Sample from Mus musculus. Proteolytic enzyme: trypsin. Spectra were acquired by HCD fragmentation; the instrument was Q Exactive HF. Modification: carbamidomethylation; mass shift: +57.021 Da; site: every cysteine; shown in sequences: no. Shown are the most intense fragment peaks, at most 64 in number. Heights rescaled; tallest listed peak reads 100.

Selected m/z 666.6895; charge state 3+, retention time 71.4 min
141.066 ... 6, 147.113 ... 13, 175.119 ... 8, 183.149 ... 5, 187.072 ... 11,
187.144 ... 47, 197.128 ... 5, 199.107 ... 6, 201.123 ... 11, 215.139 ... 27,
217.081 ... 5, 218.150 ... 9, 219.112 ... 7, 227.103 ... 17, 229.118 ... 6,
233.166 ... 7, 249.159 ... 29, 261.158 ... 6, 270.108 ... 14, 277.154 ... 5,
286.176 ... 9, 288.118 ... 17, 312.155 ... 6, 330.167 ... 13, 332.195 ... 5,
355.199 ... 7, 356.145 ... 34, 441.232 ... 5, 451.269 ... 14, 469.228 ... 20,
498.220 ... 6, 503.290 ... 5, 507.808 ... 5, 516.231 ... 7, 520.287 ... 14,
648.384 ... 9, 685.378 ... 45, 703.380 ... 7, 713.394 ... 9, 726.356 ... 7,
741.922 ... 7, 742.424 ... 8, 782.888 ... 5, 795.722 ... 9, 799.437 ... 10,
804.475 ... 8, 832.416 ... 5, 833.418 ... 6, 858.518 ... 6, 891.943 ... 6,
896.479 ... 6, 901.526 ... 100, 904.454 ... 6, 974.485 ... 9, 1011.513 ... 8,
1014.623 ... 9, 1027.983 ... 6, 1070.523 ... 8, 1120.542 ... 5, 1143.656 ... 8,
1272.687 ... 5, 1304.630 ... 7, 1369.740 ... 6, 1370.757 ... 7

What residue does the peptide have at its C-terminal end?
R = arginine.

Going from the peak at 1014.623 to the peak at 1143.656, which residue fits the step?
Peak-to-peak difference 129.033; matches glutamate (E), residue mass 129.043.

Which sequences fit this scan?
ADTLDLPEELPGVKPFTR
How sure: 99%

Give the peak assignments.
* 175.12 = y1
* 187.07 = b2
* 187.14 = internal-TL-CO
* 197.13 = internal-TL-H2O
* 199.11 = internal-PE-CO
* 201.12 = internal-LD-CO
* 215.14 = internal-TL
* 217.08 = internal-DT
* 227.10 = internal-PE
* 229.12 = internal-LD
* 270.11 = b3-H2O
* 288.12 = b3
* 312.16 = internal-DTL-H2O
* 330.17 = internal-DTL
* 356.15 = internal-PEE
* 451.27 = y8²⁺
* 469.23 = internal-LPEE
* 498.22 = b5-H2O
* 507.81 = y9²⁺
* 516.23 = b5
* 520.29 = y4
* 648.38 = y5
* 685.38 = y12²⁺
* 741.92 = y13²⁺
* 742.42 = y13²⁺ iso1
* 799.44 = y14²⁺
* 804.48 = y7
* 901.53 = y8
* 1014.62 = y9
* 1143.66 = y10
* 1272.69 = y11
* 1369.74 = y12

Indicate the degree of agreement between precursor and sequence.
The calculated m/z comes out at 666.6896, for an error of -0.1 ppm.

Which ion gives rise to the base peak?
Peak m/z 901.526 -> y8: the last 8 residues (PGVKPFTR), charge 1+.

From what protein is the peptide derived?
Methylmalonyl-CoA mutase, mitochondrial (Mmut, P16332), residues 74 to 91.

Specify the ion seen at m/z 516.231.
m/z 516.231, ion b5, the first 5 residues (ADTLD), charge 1+.